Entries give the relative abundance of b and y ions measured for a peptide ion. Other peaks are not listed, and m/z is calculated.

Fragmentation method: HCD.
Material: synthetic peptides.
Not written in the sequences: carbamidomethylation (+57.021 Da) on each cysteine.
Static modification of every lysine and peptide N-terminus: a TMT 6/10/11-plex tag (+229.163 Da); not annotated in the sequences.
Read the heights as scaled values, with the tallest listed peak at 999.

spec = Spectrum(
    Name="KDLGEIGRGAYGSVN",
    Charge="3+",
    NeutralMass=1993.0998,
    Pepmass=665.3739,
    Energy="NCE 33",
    mz_values=np.array([133.061, 232.129, 294.218, 351.731, 408.273, 436.784, 501.305, 557.847, 586.358, 587.428, 664.409, 692.919, 702.455, 728.438, 809.969, 838.480, 880.427, 881.996, 931.530, 993.511, 1001.603, 1179.575, 1292.659]),
    intensity_values=np.array([490, 110, 70, 999, 190, 90, 270, 90, 70, 30, 60, 10, 70, 40, 60, 140, 40, 460, 160, 40, 20, 40, 70]),
    annotation=["y1", "y2", "b1^2", "b2^2", "b3^2", "b4^2", "b5^2", "b6^2", "b7^2", "b1", "b8^2", "b9^2", "b2", "b10^2", "b11^2", "b12^2", "y9", "b13^2", "b14^2", "y10", "b5", "y12", "y13"]
)

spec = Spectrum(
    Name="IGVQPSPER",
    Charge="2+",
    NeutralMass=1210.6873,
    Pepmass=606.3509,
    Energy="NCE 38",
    mz_values=np.array([175.119, 304.162, 343.254, 400.276, 401.214, 488.246, 499.344, 585.299, 627.403, 713.358, 724.456, 811.488, 869.448, 1037.583]),
    intensity_values=np.array([999, 10, 440, 280, 140, 30, 440, 290, 699, 80, 20, 210, 380, 120]),
    annotation=["y1", "y2", "b1", "b2", "y3", "y4", "b3", "y5", "b4", "y6", "b5", "b6", "y8", "b8"]
)

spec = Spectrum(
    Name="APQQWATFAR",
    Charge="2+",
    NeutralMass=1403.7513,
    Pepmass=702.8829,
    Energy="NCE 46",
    mz_values=np.array([175.119, 246.156, 301.207, 376.198, 393.224, 398.260, 494.272, 526.319, 565.309, 654.377, 751.389, 840.457, 879.447, 911.494, 1007.506, 1104.558]),
    intensity_values=np.array([999, 150, 979, 150, 150, 90, 160, 470, 190, 689, 180, 90, 130, 50, 60, 240]),
    annotation=["y1", "y2", "b1", "y6^2", "y3", "b2", "y4", "b3", "y5", "b4", "y6", "b5", "y7", "b6", "y8", "y9"]
)

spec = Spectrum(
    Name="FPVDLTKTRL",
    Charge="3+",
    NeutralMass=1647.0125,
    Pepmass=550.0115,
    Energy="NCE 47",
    mz_values=np.array([132.102, 288.203, 377.239, 389.251, 424.282, 474.291, 480.824, 538.337, 573.360, 587.871, 630.392, 636.398, 680.916, 688.387, 801.471, 847.556, 902.518, 960.640, 1075.667, 1174.736, 1271.788]),
    intensity_values=np.array([20, 40, 999, 50, 440, 70, 220, 20, 100, 20, 30, 170, 10, 390, 30, 50, 30, 50, 40, 20, 30]),
    annotation=["y1", "y2", "b1", "y3", "y5^2", "b2", "y6^2", "y7^2", "b3", "y8^2", "b7^2", "y9^2", "b8^2", "b4", "b5", "y5", "b6", "y6", "y7", "y8", "y9"]
)

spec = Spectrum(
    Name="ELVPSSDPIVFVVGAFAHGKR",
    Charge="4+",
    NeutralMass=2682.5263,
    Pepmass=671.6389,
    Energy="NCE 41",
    mz_values=np.array([175.119, 358.212, 359.213, 363.732, 399.251, 472.297, 472.785, 508.304, 536.814, 571.365, 586.349, 589.398, 635.883, 709.417, 726.457, 755.450, 758.951, 797.494, 815.493, 842.482, 864.020, 944.563, 957.509, 1072.621, 1167.646, 1171.690]),
    intensity_values=np.array([80, 20, 150, 40, 40, 400, 30, 70, 340, 999, 430, 50, 240, 440, 40, 60, 290, 60, 30, 40, 40, 50, 589, 160, 60, 80]),
    annotation=["y1", "y8^3", "b1", "y4^2", "y5^2", "b2", "y6^2", "y7^2", "y8^2", "b3", "y9^2", "y3", "y10^2", "y11^2", "y4", "b5", "y12^2", "y5", "y13^2", "b6", "y14^2", "y6", "b7", "y8", "b9", "y9"]
)

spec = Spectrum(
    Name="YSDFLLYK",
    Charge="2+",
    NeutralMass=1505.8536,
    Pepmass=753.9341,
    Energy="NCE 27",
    mz_values=np.array([376.276, 393.234, 480.266, 539.339, 595.292, 652.423, 742.361, 765.507, 855.445, 912.576, 968.529, 1027.603, 1114.635, 1131.592]),
    intensity_values=np.array([519, 360, 130, 440, 999, 310, 230, 200, 270, 659, 250, 80, 210, 160]),
    annotation=["y1", "b1", "b2", "y2", "b3", "y3", "b4", "y4", "b5", "y5", "b6", "y6", "y7", "b7"]
)

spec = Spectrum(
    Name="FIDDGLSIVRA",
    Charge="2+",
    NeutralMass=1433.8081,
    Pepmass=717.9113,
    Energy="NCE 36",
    mz_values=np.array([246.156, 345.224, 377.239, 458.309, 490.323, 545.341, 605.350, 658.425, 673.388, 715.446, 720.377, 777.398, 830.473, 890.482, 945.500, 977.514, 1058.584, 1090.598, 1189.667]),
    intensity_values=np.array([50, 60, 400, 30, 190, 40, 430, 20, 110, 999, 589, 150, 420, 90, 130, 180, 110, 70, 30]),
    annotation=["y2", "y3", "b1", "y4", "b2", "y5", "b3", "y6", "b10^2", "y7", "b4", "b5", "y8", "b6", "y9", "b7", "y10", "b8", "b9"]
)

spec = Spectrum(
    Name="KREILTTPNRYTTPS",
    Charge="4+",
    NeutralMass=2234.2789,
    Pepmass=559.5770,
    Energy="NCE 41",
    mz_values=np.array([106.050, 203.103, 248.515, 291.529, 294.218, 304.150, 329.223, 366.918, 372.268, 400.601, 434.283, 436.790, 466.634, 493.332, 504.648, 549.874, 556.682, 587.428, 600.397, 611.037, 644.719, 650.921, 678.402, 756.469, 935.458]),
    intensity_values=np.array([20, 999, 20, 80, 30, 30, 40, 40, 80, 70, 70, 140, 10, 90, 30, 80, 190, 20, 120, 50, 90, 180, 50, 120, 100]),
    annotation=["y1", "y2", "b2^3", "b3^3", "b1^2", "y3", "b4^3", "b5^3", "b2^2", "b6^3", "b7^3", "b3^2", "b8^3", "b4^2", "b9^3", "b5^2", "b10^3", "b1", "b6^2", "b11^3", "b12^3", "b7^2", "b13^3", "b9^2", "y8"]
)

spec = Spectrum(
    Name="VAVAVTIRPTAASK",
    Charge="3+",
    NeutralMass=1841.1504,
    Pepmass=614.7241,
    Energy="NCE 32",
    mz_values=np.array([329.239, 376.276, 400.276, 402.245, 463.308, 499.344, 520.345, 534.345, 536.837, 570.381, 605.382, 619.395, 636.896, 669.450, 672.414, 706.430, 721.948, 757.467, 770.497, 803.482]),
    intensity_values=np.array([549, 500, 260, 230, 180, 260, 999, 200, 70, 260, 240, 80, 100, 300, 400, 100, 340, 929, 260, 879]),
    annotation=["b1", "y1", "b2", "y6^2", "y2", "b3", "b8^2", "y3", "y8^2", "b4", "y4", "b10^2", "y10^2", "b5", "y11^2", "y5", "y12^2", "y13^2", "b6", "y6"]
)

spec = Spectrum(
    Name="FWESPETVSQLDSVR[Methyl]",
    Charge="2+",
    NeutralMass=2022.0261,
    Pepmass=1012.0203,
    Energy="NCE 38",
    mz_values=np.array([189.135, 288.203, 375.235, 377.239, 490.262, 563.318, 603.346, 692.361, 731.405, 779.393, 818.437, 917.505, 1005.488, 1018.553, 1106.536, 1205.604, 1244.648, 1292.636, 1331.680, 1420.695, 1460.723, 1646.802, 1648.806]),
    intensity_values=np.array([569, 40, 999, 919, 70, 330, 50, 719, 40, 440, 110, 60, 170, 110, 120, 100, 290, 40, 260, 30, 120, 110, 100]),
    annotation=["y1", "y2", "y3", "b1", "y4", "b2", "y5", "b3", "y6", "b4", "y7", "y8", "b6", "y9", "b7", "b8", "y11", "b9", "y12", "b10", "y13", "y14", "b12"]
)

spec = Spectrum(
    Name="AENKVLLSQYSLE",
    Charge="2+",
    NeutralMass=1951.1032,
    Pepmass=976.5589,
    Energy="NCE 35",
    mz_values=np.array([148.060, 261.145, 301.207, 348.177, 430.250, 511.240, 544.293, 557.355, 613.897, 657.413, 721.443, 802.974, 846.490, 901.551, 903.032, 1000.619, 1113.703, 1226.787, 1313.819, 1441.878, 1522.868, 1604.941, 1651.910]),
    intensity_values=np.array([60, 110, 90, 20, 110, 30, 50, 799, 719, 539, 999, 529, 539, 170, 60, 220, 240, 180, 90, 50, 10, 10, 10]),
    annotation=["y1", "y2", "b1", "y3", "b2", "y4", "b3", "b6^2", "b7^2", "b8^2", "b9^2", "b10^2", "b11^2", "b4", "b12^2", "b5", "b6", "b7", "b8", "b9", "y11", "b10", "y12"]
)

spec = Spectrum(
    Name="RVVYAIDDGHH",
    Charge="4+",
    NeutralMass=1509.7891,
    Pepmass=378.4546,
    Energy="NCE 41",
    mz_values=np.array([147.071, 156.077, 175.582, 193.639, 233.096, 243.174, 292.708, 293.136, 350.157, 374.239, 386.271, 409.758, 465.184, 466.300, 485.340, 523.813, 580.211, 584.408, 747.471, 818.509]),
    intensity_values=np.array([90, 999, 70, 350, 20, 210, 589, 40, 90, 809, 120, 410, 50, 20, 40, 20, 50, 130, 170, 50]),
    annotation=["y2^2", "y1", "y3^2", "b1^2", "y4^2", "b2^2", "b3^2", "y2", "y3", "b4^2", "b1", "b5^2", "y4", "b6^2", "b2", "b7^2", "y5", "b3", "b4", "b5"]
)